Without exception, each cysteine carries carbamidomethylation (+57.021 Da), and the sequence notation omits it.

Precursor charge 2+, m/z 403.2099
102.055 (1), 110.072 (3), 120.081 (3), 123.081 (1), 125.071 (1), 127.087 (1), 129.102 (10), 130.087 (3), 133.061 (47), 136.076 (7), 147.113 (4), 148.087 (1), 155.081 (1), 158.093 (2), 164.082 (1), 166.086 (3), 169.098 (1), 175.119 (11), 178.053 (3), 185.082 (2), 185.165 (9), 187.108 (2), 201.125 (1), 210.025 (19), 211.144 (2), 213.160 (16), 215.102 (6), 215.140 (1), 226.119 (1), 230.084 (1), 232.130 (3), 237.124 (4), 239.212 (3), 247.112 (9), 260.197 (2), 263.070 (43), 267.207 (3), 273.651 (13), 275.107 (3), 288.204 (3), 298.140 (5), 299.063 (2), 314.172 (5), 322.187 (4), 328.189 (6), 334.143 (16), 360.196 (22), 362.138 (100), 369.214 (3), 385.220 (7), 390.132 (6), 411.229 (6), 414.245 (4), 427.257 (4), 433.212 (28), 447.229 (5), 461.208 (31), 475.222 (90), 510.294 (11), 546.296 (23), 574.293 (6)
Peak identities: 133.06 is y1+, 232.13 is y2+, 213.16 is b2+, 360.20 is b3+, 475.22 is b4+, 574.29 is b5+, 215.10 is y2-NH3+, 314.17 is y3-NH3+, 510.29 is b5-CH4SO+, 185.17 is a2+, 447.23 is a4+, 546.30 is a5+, 362.14 is internal VM(+15.99)D, 461.21 is internal VM(+15.99)DV
Matches:
  IVM(+15.99)DVVN, probability 98%
Molecular formula: C34H60N8O12S
Theoretical neutral mass: 804.4051 Da
Precursor error: +0.1 ppm
Cleavages seen: 5 of 6
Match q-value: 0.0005
Source protein: Cytochrome c1 (cyc1, Q9FQ96)
Protein's organism: Chlamydomonas reinhardtii
Order not shown by the fragments: I1-V2

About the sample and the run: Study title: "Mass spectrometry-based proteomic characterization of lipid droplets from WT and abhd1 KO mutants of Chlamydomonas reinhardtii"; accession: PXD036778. The origin of the sample is Chlamydomonas reinhardtii. Recorded for this sample: material: isolated lipid droplets; treatment: nitrogen starvation; genotype: wild type. Proteins were proteolysed with trypsin. Acquisition was done on Q Exactive HF.